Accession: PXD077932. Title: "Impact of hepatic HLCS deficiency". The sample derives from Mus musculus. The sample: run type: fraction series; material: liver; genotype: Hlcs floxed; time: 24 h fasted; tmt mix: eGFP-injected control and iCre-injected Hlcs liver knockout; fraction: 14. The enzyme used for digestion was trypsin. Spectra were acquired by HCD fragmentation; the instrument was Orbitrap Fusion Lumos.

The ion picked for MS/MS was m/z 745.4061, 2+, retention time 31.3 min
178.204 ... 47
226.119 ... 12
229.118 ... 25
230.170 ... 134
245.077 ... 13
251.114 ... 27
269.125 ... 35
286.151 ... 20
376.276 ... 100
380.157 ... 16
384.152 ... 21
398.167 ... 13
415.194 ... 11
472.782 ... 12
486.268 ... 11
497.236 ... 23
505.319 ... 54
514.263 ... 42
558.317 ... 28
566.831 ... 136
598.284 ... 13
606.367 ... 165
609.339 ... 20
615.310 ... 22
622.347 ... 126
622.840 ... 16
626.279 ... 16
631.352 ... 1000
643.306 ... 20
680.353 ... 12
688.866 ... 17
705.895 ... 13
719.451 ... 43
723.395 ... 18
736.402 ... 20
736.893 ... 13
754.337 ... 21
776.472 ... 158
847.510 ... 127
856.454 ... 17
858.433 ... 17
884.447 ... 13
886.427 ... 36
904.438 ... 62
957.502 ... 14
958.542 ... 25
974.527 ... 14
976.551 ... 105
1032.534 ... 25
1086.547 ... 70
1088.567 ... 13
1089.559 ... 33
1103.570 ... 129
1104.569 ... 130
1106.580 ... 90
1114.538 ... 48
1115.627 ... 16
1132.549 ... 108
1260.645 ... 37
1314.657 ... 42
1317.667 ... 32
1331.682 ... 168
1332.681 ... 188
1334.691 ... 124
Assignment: LDEREAGITEK(+229.16)
P(correct): 99%
Modifications: a TMT 6/10/11-plex tag on K11; Monoisotopic mass: 1488.7987 Da; Intensity explained: 64%; From protein: Triosephosphate isomerase (Tpi1, P17751); Species: Mus musculus; Precursor neutral mass: 1488.798 Da
Assigned peaks: 229.118: b2, 230.170: intact tag, 245.077: int DE, 286.151: int ER, 376.276: y1, 415.194: int ERE, 486.268: a4, 497.236: b4-NH3, 505.319: y2, 514.263: b4, 558.317: y8-NH3++, 566.831: y8++, 606.367: y3, 615.310: a5, 622.347: y9-H2O++, 622.840: y9-NH3++, 626.279: b5-NH3, 631.352: y9++, 643.306: b5, 680.353: y10-NH3++, 688.866: y10++, 719.451: y4, 736.402: parent-H2O++, 736.893: parent-NH3++, 754.337: b7-NH3, 776.472: y5, 847.510: y6, 856.454: a8, 884.447: b8, 958.542: y7-H2O, 976.551: y7, 1086.547: a10, 1114.538: b10, 1115.627: y8-NH3